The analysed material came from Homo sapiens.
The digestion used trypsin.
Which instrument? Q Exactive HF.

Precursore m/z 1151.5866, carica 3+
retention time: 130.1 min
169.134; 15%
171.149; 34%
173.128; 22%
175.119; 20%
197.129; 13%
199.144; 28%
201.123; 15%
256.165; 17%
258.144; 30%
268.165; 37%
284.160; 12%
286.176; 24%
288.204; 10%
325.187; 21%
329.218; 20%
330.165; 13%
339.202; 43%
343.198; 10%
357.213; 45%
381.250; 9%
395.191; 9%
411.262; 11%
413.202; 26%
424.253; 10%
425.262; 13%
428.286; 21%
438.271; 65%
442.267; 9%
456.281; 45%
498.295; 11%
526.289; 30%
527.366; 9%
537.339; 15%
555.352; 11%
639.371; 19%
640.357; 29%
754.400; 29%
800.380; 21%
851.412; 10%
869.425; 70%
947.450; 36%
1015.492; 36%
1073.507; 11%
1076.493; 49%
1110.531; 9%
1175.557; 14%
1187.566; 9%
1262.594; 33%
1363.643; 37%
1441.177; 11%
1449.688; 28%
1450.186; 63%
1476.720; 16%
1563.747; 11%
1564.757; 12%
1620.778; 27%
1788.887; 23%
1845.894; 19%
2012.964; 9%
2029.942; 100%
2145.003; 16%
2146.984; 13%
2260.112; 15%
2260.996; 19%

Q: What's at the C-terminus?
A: Arginine, symbol R.

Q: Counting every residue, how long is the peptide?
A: Its length is 34 residues.

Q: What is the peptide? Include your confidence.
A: VVSIGVPVSELLDDPSGPAGSLTSVEFC[Carbamidomethyl]GGTHLR (99%)

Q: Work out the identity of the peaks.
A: VP-CO internal = 169.134, a2 = 171.149, SI-CO internal = 173.128, y1 = 175.119, VP internal = 197.129, b2 = 199.144, SI internal = 201.123, SIG internal = 258.144, b3-H2O = 268.165, PVS internal = 284.160, b3 = 286.176, y2 = 288.204, SEL internal = 330.165, VSIG internal = 357.213, b4-H2O = 381.250, PVSE internal = 413.202, y3 = 425.262, a5 = 428.286, b5-H2O = 438.271, b5 = 456.281, PVSEL internal = 526.289, b6-H2O = 537.339, b6 = 555.352, PVSELL internal = 639.371, y6 = 640.357, y7 = 800.380, y8 = 947.450, y20^2+ = 1015.492, y9 = 1076.493, y10 = 1175.557, y11 = 1262.594, y12 = 1363.643, y28-NH3^2+ = 1441.177, y28^2+ = 1449.688, y28^2+ iso1 = 1450.186, y13 = 1476.720, y14 = 1563.747, y14 iso1 = 1564.757, y15 = 1620.778, y17 = 1788.887, y18 = 1845.894, y20-NH3 = 2012.964, y21 = 2145.003

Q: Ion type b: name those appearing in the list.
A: b2, b3, b5 and b6.

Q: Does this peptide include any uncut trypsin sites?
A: No.

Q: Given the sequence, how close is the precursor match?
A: Using the theoretical m/z of 1151.5837, one obtains an error of +2.5 ppm.